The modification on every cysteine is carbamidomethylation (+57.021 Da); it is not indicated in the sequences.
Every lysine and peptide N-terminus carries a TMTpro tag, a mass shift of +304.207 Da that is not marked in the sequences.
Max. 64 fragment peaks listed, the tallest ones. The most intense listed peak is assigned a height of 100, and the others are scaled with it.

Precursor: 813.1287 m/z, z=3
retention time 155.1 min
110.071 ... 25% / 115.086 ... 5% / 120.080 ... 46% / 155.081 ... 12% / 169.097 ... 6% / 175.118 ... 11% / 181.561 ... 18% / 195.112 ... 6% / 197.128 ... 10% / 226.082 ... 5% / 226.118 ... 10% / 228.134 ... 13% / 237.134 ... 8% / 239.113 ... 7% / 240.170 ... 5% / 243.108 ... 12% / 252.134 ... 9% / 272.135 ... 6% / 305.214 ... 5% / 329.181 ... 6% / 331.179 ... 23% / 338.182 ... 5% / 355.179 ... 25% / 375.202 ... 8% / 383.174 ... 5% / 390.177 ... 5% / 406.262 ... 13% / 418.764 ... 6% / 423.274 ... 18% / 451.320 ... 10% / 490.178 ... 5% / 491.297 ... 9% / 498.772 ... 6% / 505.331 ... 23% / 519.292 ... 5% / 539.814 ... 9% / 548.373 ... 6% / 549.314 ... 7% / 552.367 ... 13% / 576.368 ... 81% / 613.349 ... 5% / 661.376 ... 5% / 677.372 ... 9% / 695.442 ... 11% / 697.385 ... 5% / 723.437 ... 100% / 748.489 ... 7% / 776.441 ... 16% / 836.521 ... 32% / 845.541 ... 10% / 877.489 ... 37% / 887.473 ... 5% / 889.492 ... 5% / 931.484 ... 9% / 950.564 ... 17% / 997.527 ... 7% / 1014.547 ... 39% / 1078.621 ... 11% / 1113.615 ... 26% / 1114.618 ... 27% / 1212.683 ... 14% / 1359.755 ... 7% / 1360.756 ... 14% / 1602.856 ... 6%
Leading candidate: TVAFLNQFVVHTVQFLNR
Reliability: 0.99
Modifications: only the fixed ones
Calculated monoisotopic mass: 2436.3602 Da
Error: +1.7 ppm
Intensity explained: 69%
Bond coverage: 15 of 17
Protein: WASH complex subunit 3 (WASHC3, Q9Y3C0)
Organism: Homo sapiens
Measured neutral mass: 2436.364 Da
What each peak is:
110.071 ... 25% "immonium H" / 115.086 ... 5% "n/a" / 120.080 ... 46% "immonium F" / 155.081 ... 12% "n/a" / 169.097 ... 6% "n/a" / 175.118 ... 11% "y1" / 181.561 ... 18% "n/a" / 195.112 ... 6% "n/a" / 197.128 ... 10% "n/a" / 226.082 ... 5% "n/a" / 226.118 ... 10% "n/a" / 228.134 ... 13% "LN internal" / 237.134 ... 8% "VH internal" / 239.113 ... 7% "HT internal" / 240.170 ... 5% "n/a" / 243.108 ... 12% "NQ internal" / 252.134 ... 9% "n/a" / 272.135 ... 6% "y2-17" / 305.214 ... 5% "intact tag" / 329.181 ... 6% "TVQ internal" / 331.179 ... 23% "n/a" / 338.182 ... 5% "VHT internal" / 355.179 ... 25% "n/a" / 375.202 ... 8% "FLN internal" / 383.174 ... 5% "n/a" / 390.177 ... 5% "NQF internal" / 406.262 ... 13% "b1" / 418.764 ... 6% "n/a" / 423.274 ... 18% "n/a" / 451.320 ... 10% "n/a" / 490.178 ... 5% "n/a" / 491.297 ... 9% "n/a" / 498.772 ... 6% "y8-18(2+)" / 505.331 ... 23% "b2" / 519.292 ... 5% "n/a" / 539.814 ... 9% "n/a" / 548.373 ... 6% "a3" / 549.314 ... 7% "y4" / 552.367 ... 13% "n/a" / 576.368 ... 81% "b3" / 613.349 ... 5% "n/a" / 661.376 ... 5% "n/a" / 677.372 ... 9% "y5" / 695.442 ... 11% "a4" / 697.385 ... 5% "n/a" / 723.437 ... 100% "b4" / 748.489 ... 7% "n/a" / 776.441 ... 16% "y6" / 836.521 ... 32% "b5" / 845.541 ... 10% "n/a" / 877.489 ... 37% "y7" / 887.473 ... 5% "n/a" / 889.492 ... 5% "n/a" / 931.484 ... 9% "n/a" / 950.564 ... 17% "b6" / 997.527 ... 7% "y8-17" / 1014.547 ... 39% "y8" / 1078.621 ... 11% "b7" / 1113.615 ... 26% "y9" / 1114.618 ... 27% "y9 13C" / 1212.683 ... 14% "y10" / 1359.755 ... 7% "y11" / 1360.756 ... 14% "n/a" / 1602.856 ... 6% "n/a"

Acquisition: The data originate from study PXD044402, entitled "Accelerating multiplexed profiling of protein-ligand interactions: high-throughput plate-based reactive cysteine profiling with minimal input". The origin of the sample is Homo sapiens. Recorded for this sample: strain: HEK293T; material: cell lysate; extract: DBIA-labelled cysteine peptides, streptavidin enrichment. Enzyme used for proteolysis: trypsin. The spectra come from Orbitrap Eclipse, and fragmentation was by HCD.